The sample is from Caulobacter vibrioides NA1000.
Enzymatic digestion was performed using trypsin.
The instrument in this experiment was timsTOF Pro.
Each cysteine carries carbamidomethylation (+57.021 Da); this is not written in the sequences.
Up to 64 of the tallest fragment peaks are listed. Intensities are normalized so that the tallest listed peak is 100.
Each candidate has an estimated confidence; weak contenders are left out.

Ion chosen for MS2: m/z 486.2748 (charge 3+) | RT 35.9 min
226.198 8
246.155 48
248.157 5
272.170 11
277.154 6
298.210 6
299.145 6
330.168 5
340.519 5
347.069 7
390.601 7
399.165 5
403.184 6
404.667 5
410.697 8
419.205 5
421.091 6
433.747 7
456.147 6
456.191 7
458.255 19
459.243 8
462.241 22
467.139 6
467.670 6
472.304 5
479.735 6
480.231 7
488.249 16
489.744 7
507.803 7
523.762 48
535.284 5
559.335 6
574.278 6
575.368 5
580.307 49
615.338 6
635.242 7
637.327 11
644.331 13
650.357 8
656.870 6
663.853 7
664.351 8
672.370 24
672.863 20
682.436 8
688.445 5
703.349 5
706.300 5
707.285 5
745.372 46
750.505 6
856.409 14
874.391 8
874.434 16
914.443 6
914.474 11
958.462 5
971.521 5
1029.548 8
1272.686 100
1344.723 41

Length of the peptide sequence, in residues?
13 residues.

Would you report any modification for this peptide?
Modifications to report: none.

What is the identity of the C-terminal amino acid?
R (arginine).

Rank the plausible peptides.
#1 LALLALRDETDAR (99%)

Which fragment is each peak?
246.155: y2, 298.210: b3, 479.735: y8-NH3 2+, 488.249: y8 2+, 523.762: y9 2+, 580.307: y10 2+, 663.853: y12-NH3 2+, 664.351: y12-NH3 2+ iso1, 672.370: y12 2+, 706.300: y6, 958.462: y8-NH3, 1272.686: y11

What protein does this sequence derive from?
histidine kinase (phoR, A0A0H3C6G0), residues 184 to 196.

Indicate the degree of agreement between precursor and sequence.
Since the calculated m/z is 486.2755, the error works out to -1.4 ppm.

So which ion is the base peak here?
m/z: 1272.686 | Ion: y11 | Description: the last 11 residues (LLALRDETDAR), charge 1+

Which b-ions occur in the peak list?
b3.